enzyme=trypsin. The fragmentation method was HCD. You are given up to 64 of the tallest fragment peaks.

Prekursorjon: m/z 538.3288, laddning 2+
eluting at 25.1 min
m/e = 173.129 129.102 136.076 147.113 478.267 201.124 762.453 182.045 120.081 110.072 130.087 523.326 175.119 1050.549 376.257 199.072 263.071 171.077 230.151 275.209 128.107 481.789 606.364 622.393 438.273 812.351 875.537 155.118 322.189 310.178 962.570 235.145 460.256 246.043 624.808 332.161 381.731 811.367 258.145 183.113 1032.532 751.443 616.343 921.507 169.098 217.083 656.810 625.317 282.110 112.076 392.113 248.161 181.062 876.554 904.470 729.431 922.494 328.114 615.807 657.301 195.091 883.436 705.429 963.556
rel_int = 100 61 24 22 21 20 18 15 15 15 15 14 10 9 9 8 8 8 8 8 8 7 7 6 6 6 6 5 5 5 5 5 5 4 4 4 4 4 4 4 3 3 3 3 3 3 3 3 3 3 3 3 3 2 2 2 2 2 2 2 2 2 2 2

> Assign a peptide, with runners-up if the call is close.
LSLGVKPAYK
Conf.: high
Competing matches: none found

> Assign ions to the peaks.
  147.113 y1
  310.178 y2
  478.267 y4
  606.364 y5
  705.429 y6
  762.453 y7
  381.731 y7++
  875.537 y8
  438.273 y8++
  962.570 y9
  481.789 y9++
  201.124 b2
  129.102 y1-H2O
  130.087 y1-NH3
  460.256 y4-H2O
  183.113 b2-H2O
  173.129 a2
  169.098 internal PA
  258.145 internal SLG
  332.161 internal PAY
  136.076 imm. Y

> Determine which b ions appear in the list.
b2.

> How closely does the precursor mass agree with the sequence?
The computed m/z is 538.3291; the error is therefore -0.6 ppm.